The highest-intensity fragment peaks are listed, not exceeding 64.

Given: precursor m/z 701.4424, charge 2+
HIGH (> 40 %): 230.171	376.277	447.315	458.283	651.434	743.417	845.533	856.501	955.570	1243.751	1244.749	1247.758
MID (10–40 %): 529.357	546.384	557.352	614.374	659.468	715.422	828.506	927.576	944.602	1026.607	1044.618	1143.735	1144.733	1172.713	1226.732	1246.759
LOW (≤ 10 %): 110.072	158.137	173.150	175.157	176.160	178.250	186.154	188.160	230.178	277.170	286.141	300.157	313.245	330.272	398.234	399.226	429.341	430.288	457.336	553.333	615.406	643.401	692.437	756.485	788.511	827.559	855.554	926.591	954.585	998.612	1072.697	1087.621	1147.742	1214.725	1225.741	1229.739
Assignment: (+229.16)-K(+100.02)VGELVAK(+229.16)
Confidence in the match: 90%
Lower-ranked matches: n/a
PTMs: a TMT 6/10/11-plex tag on the N-terminus, succinylation on K1 and a TMT 6/10/11-plex tag on K8; Molecular formula: C58[13C]8H114N12[15N]2O18; Calculated mass: 1400.8645 Da; Bond coverage: 7 of 7; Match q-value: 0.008
Marked peaks: 230.171 -> intact tag; 286.141 -> VGE internal; 300.157 -> GEL internal; 376.277 -> y1; 399.226 -> VGEL internal; 430.288 -> a1; 447.315 -> y2; 458.283 -> b1; 529.357 -> a2; 546.384 -> y3; 557.352 -> b2; 614.374 -> b3; 659.468 -> y4; 692.437 -> p-H2O++; 715.422 -> a4; 743.417 -> b4; 788.511 -> y5; 828.506 -> y6-NH3; 845.533 -> y6; 856.501 -> b5; 926.591 -> y7-H2O; 927.576 -> y7-NH3; 944.602 -> y7; 955.570 -> b6; 998.612 -> a7; 1026.607 -> b7

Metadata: In terms of species, the sample is from Desulfitobacterium hafniense DCB-2. Conditions of this sample: strain: DCB-2; material: cells; extract: OFF-Gel peptide fraction; fraction: 02. The digesting enzyme was trypsin. Tandem mass spectra were obtained on Orbitrap Fusion Lumos by means of HCD fragmentation.